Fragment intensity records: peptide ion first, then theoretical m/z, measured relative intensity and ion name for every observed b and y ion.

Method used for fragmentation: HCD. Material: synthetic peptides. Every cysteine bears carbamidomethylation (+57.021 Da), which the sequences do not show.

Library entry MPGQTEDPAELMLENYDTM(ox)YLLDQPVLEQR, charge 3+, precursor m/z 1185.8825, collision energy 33
175.119 <227> y1
303.178 <350> y2
432.220 <325> y3
545.304 <193> y4
644.271 <57> b6
741.425 <999> y6
759.298 <290> b7
869.484 <534> y7
927.388 <87> b9
984.511 <734> y8
1056.430 <340> b10
1097.595 <651> y9
1169.514 <368> b11
1210.679 <415> y10
1300.555 <260> b12
1373.742 <304> y11
1413.639 <115> b13
1542.682 <95> b14

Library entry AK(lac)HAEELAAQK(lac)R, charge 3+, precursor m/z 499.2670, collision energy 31
175.119 <361> y1
252.150 <145> y3(2+)
287.669 <93> y4(2+)
305.153 <136> b5(2+)
323.188 <39> y5(2+)
369.674 <176> b6(2+)
375.235 <207> y2
379.730 <49> y6(2+)
409.219 <335> b3
426.217 <145> b7(2+)
444.251 <14> y7(2+)
461.735 <34> b8(2+)
480.257 <123> b4
503.294 <554> y3
574.331 <999> y4
609.299 <362> b5
645.368 <928> y5
738.342 <751> b6
758.452 <428> y6
851.426 <109> b7
887.495 <59> y7
922.463 <13> b8
1087.574 <16> y9

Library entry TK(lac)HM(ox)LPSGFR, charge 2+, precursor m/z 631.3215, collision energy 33
175.119 <189> y1
302.171 <265> b2
379.209 <57> y3
439.230 <486> b3
466.241 <72> y4
480.740 <721> y8(2+)
563.294 <999> y5
580.798 <64> y9(2+)
586.265 <130> b4
676.378 <600> y6
699.349 <54> b5
823.413 <414> y7
960.472 <446> y8

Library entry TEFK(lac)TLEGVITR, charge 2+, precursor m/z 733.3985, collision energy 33
175.119 <224> y1
231.098 <345> b2
276.167 <79> y2
378.166 <36> b3
389.251 <122> y3
488.319 <27> y4
539.277 <22> b9(2+)
544.819 <21> y9(2+)
545.341 <291> y5
578.282 <30> b4
618.353 <18> y10(2+)
674.383 <299> y6
679.330 <20> b5
787.467 <378> y7
888.515 <999> y8
1088.631 <345> y9
1235.699 <304> y10

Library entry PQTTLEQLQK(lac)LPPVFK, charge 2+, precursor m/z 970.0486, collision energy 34
147.113 <50> y1
226.119 <242> b2
294.181 <240> y2
327.166 <129> b3
393.250 <18> y3
428.214 <63> b4
490.302 <144> y4
541.298 <35> b5
587.355 <999> y5
620.333 <24> b10(2+)
670.341 <46> b6
700.439 <82> y6
798.399 <42> b7
900.555 <30> y7
911.483 <41> b8
1028.614 <35> y8
1039.542 <47> b9
1141.698 <37> y9
1239.658 <30> b10
1269.757 <22> y10
1352.742 <13> b11
1398.799 <30> y11
1511.883 <15> y12
1612.931 <15> y13
1713.979 <13> y14

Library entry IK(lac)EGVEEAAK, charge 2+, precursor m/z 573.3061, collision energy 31
147.113 <744> y1
218.150 <467> y2
289.187 <147> y3
300.174 <48> b5(2+)
314.207 <672> b2
418.230 <65> y4
443.250 <61> b3
516.764 <242> y9(2+)
547.272 <152> y5
599.340 <18> b5
646.341 <18> y6
703.362 <504> y7
832.405 <999> y8
857.425 <39> b7
928.462 <19> b8
1032.521 <413> y9

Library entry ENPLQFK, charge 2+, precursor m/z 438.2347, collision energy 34
147.113 <298> y1
244.093 <157> b2
294.181 <488> y2
316.692 <680> y5(2+)
422.240 <312> y3
535.324 <495> y4
632.377 <999> y5
746.420 <19> y6

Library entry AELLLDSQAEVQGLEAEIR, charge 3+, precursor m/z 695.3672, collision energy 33
175.119 <191> y1
201.087 <471> b2
288.203 <202> y2
314.171 <462> b3
417.246 <106> y3
427.255 <204> b4
488.283 <281> y4
540.339 <69> b5
617.325 <441> y5
655.366 <59> b6
730.409 <139> y6
742.398 <40> b7
787.431 <999> y7
870.457 <95> b8
915.489 <509> y8
941.494 <63> b9
942.507 <43> y17(2+)
1014.558 <283> y9
1070.536 <85> b10
1143.600 <134> y10
1214.638 <146> y11

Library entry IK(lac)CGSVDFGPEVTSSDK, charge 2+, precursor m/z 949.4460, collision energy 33
147.113 <254> y1
262.140 <93> y2
314.207 <999> b2
349.172 <138> y3
436.204 <250> y4
531.260 <186> b4
537.251 <574> y5
636.320 <200> y6
862.415 <470> y8
919.437 <890> y9
1066.505 <629> y10
1181.532 <724> y11
1280.600 <347> y12
1367.633 <170> y13
1424.654 <594> y14

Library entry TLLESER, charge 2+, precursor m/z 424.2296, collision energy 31
175.119 <122> y1
215.139 <395> b2
304.162 <12> y2
317.164 <21> y5(2+)
328.223 <18> b3
373.706 <10> y6(2+)
391.194 <167> y3
457.266 <3> b4
520.236 <343> y4
544.298 <1> b5
633.320 <999> y5
673.340 <3> b6
746.404 <37> y6

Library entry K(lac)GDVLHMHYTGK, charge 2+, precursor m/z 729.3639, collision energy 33
147.113 <290> y1
204.134 <497> y2
258.145 <241> b2
305.182 <652> y3
373.172 <999> b3
468.245 <589> y4
472.240 <236> b4
495.745 <157> b8(2+)
605.304 <461> y5
627.800 <113> b10(2+)
629.306 <146> y11(2+)
656.311 <91> b11(2+)
722.383 <413> b6
736.345 <425> y6
853.424 <341> b7
873.404 <633> y7
986.488 <435> y8
990.483 <424> b8
1085.556 <118> y9
1153.546 <246> b9
1200.583 <142> y10
1257.604 <276> y11
1311.615 <99> b11

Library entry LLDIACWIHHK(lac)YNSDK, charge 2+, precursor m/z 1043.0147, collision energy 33
147.113 <334> y1
342.202 <999> b3
626.278 <303> y5
963.453 <447> y7
1100.512 <460> y8

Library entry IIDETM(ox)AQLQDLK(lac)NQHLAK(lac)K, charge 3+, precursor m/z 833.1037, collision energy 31
147.113 <999> y1
227.175 <306> b2
266.179 <23> y4(2+)
342.202 <350> b3
347.229 <590> y2
418.266 <222> y3
471.245 <84> b4
572.293 <34> b5
668.409 <383> y5
669.872 <269> y10(2+)
719.328 <144> b6
733.902 <311> y11(2+)
889.992 <171> y14(2+)
910.510 <240> y7
918.424 <68> b8
963.509 <246> y15(2+)
1031.508 <146> b9
1078.554 <74> y17(2+)
1110.627 <176> y8
1136.068 <469> y18(2+)
1192.610 <81> y19(2+)
1338.738 <163> y10
1579.880 <76> y12
1707.939 <124> y13

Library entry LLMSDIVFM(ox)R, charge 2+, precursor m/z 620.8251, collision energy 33
175.119 <363> y1
227.175 <999> b2
322.154 <49> y2
358.216 <44> b3
469.223 <280> y3
560.275 <42> b5
568.291 <348> y4
681.375 <265> y5
796.402 <228> y6
883.434 <674> y7
1014.475 <628> y8
1127.559 <62> y9